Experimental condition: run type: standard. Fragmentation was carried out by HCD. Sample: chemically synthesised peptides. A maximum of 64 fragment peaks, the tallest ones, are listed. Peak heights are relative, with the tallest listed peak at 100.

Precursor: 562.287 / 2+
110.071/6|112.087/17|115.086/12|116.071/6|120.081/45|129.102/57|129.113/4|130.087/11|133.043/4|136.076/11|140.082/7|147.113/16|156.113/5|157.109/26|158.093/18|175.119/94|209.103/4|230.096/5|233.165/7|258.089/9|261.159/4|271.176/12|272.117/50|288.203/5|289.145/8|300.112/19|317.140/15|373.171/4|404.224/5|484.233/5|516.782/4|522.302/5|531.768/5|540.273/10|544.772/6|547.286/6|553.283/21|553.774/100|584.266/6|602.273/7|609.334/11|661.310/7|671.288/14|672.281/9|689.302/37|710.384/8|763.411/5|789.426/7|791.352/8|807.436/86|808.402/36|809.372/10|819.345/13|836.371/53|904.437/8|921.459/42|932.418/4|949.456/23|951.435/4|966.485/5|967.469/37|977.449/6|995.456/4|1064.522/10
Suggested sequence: RC[+57.0215]PTSSFLR, firm
Formula: C47H78N16O14S; Calculated mass: 1122.5604 Da; Backbone bonds with an ion: 8 of 8; Precursor neutral mass: 1122.559 Da; Order not fixed by the main ion series: none
Peak annotations: 112.09 is immonium R-NH3; 120.08 is immonium F; 129.11 is a1; 133.04 is immonium C(cam); 157.11 is y1-H2O; 158.09 is y1-NH3; 175.12 is y1; 230.10 is int. C[+57.0215]P-CO; 233.17 is int. FL-CO; 258.09 is int. C[+57.0215]P; 261.16 is int. FL; 271.18 is y2-NH3; 288.20 is y2; 289.15 is a2; 300.11 is b2-NH3; 317.14 is b2; 373.17 is int. PTSS; 404.22 is y7^2+; 484.23 is y8^2+; 522.30 is y4; 553.28 is precursor-H2O^2+; 553.77 is precursor-NH3^2+; 584.27 is b5-H2O; 602.27 is b5; 609.33 is y5; 661.31 is a6; 671.29 is b6-H2O; 672.28 is b6-NH3; 689.30 is b6; 710.38 is y6; 789.43 is y7-H2O; 807.44 is y7; 819.35 is b7-NH3; 836.37 is b7; 921.46 is a8; 932.42 is b8-NH3; 949.46 is b8; 967.47 is y8